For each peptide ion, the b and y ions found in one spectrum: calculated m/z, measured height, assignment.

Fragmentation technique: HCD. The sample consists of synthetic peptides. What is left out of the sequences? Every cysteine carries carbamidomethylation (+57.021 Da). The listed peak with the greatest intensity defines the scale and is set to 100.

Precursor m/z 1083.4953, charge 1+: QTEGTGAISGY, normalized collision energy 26
182.081, 4 "y1" | 230.114, 18 "b2" | 239.103, 5 "y2" | 326.135, 24 "y3" | 359.156, 11 "b3"
416.178, 22 "b4" | 439.219, 23 "y4" | 510.256, 10 "y5" | 517.225, 38 "b5" | 567.277, 21 "y6"
574.247, 19 "b6" | 645.284, 99 "b7" | 668.325, 21 "y7" | 725.346, 49 "y8" | 758.368, 100 "b8"
845.400, 36 "b9" | 854.389, 28 "y9" | 902.421, 18 "b10" | 955.437, 6 "y10"

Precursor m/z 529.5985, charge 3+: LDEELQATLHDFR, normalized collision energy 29
175.119, 9 "y1" | 219.111, 3 "y3++" | 229.118, 59 "b2" | 287.640, 3 "y4++" | 322.187, 55 "y2"
344.182, 2 "y5++" | 358.161, 11 "b3" | 394.706, 4 "y6++" | 430.225, 20 "y7++" | 437.214, 9 "y3"
487.203, 15 "b4" | 494.254, 25 "y8++" | 550.796, 48 "y9++" | 574.273, 24 "y4" | 600.288, 2 "b5"
615.317, 36 "y10++" | 679.839, 86 "y11++" | 687.357, 15 "y5" | 728.346, 12 "b6" | 737.352, 100 "y12++"
788.405, 19 "y6" | 859.442, 34 "y7" | 987.501, 15 "y8" | 1100.585, 3 "y9"

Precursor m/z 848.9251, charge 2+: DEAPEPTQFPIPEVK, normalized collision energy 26
147.113, 3 "y1" | 245.077, 20 "b2" | 246.181, 7 "y2" | 316.114, 13 "b3" | 375.224, 1 "y3"
413.167, 3 "b4" | 472.277, 38 "y4" | 479.274, 1 "y8++" | 542.209, 7 "b5" | 578.324, 31 "y10++"
585.361, 1 "y5" | 639.262, 1 "b6" | 642.845, 1 "y11++" | 682.413, 18 "y6" | 691.372, 100 "y12++"
726.890, 26 "y13++" | 740.310, 1 "b7" | 829.482, 10 "y7" | 868.368, 3 "b8" | 957.540, 3 "y8"
1015.437, 6 "b9" | 1058.588, 2 "y9" | 1112.490, 1 "b10" | 1155.641, 39 "y10" | 1225.573, 6 "b11"
1284.683, 3 "y11" | 1381.736, 14 "y12" | 1451.669, 1 "b13" | 1550.737, 1 "b14"

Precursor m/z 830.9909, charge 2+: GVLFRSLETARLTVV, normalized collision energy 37
118.086, 6 "y1" | 157.097, 30 "b2" | 217.155, 29 "y2" | 270.181, 75 "b3" | 573.351, 33 "b5"
615.851, 74 "b11++" | 622.870, 16 "y11++" | 660.383, 12 "b6" | 672.393, 12 "b12++" | 722.917, 12 "b13++"
759.472, 67 "y7" | 772.451, 33 "b14++" | 773.467, 17 "b7" | 888.515, 38 "y8" | 902.509, 69 "b8"
1001.599, 35 "y9" | 1003.557, 27 "b9" | 1074.594, 22 "b10" | 1088.631, 100 "y10"

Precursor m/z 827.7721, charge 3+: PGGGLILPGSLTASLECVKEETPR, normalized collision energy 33
155.081, 9 "b2" | 175.119, 6 "y1" | 212.103, 9 "b3" | 269.124, 24 "b4" | 272.172, 9 "y2"
373.219, 10 "y3" | 380.203, 1 "y6++" | 382.208, 69 "b5" | 495.293, 55 "b6" | 502.262, 9 "y4"
509.753, 3 "y8++" | 608.377, 30 "b7" | 630.816, 2 "y10++" | 631.305, 13 "y5" | 674.332, 4 "y11++"
709.851, 4 "y12++" | 759.400, 14 "y6" | 760.375, 11 "y13++" | 816.917, 3 "y14++" | 849.483, 2 "b10"
858.468, 7 "y7" | 860.433, 3 "y15++" | 888.943, 6 "y16++" | 937.470, 100 "y17++" | 994.012, 31 "y18++"
1018.499, 14 "y8" | 1050.554, 3 "y19++" | 1147.541, 15 "y9" | 1260.625, 9 "y10" | 1347.657, 15 "y11"
1418.694, 8 "y12" | 1519.742, 9 "y13" | 1632.826, 2 "y14" | 1873.932, 2 "y17"

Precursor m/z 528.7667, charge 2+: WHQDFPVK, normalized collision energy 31
147.113, 40 "y1" | 246.181, 9 "y2" | 324.146, 73 "b2" | 343.234, 35 "y3" | 357.653, 3 "b5++"
406.180, 8 "b6++" | 435.727, 100 "y7++" | 452.204, 9 "b3" | 490.302, 37 "y4" | 567.231, 14 "b4"
605.329, 11 "y5" | 714.299, 41 "b5" | 733.388, 57 "y6" | 811.352, 3 "b6" | 870.447, 23 "y7"
910.421, 11 "b7"

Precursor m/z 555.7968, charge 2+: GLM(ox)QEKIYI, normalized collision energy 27
132.102, 36 "y1" | 171.113, 11 "b2" | 295.165, 71 "y2" | 318.148, 14 "b3" | 352.176, 3 "b6++"
408.249, 2 "y3" | 408.718, 4 "b7++" | 446.207, 3 "b4" | 470.744, 36 "y7++" | 490.250, 9 "b8++"
527.286, 4 "y8++" | 536.344, 9 "y4" | 575.249, 16 "b5" | 665.387, 11 "y5" | 703.344, 16 "b6"
793.445, 22 "y6" | 816.428, 100 "b7" | 940.481, 20 "y7" | 979.492, 45 "b8"

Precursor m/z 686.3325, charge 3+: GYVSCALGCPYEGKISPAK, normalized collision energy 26
147.113, 1 "y1" | 221.092, 36 "b2" | 315.203, 5 "y3" | 320.160, 16 "b3" | 402.235, 5 "y4"
407.193, 6 "b4" | 515.319, 2 "y5" | 545.301, 16 "y10++" | 567.223, 1 "b5" | 625.316, 8 "y11++"
638.260, 2 "b6" | 653.827, 39 "y12++" | 700.435, 4 "y7" | 710.369, 28 "y13++" | 745.887, 37 "y14++"
751.344, 2 "b7" | 825.903, 33 "y15++" | 829.478, 4 "y8" | 869.419, 100 "y16++" | 918.953, 24 "y17++"
1089.594, 24 "y10" | 1249.625, 3 "y11" | 1306.646, 8 "y12"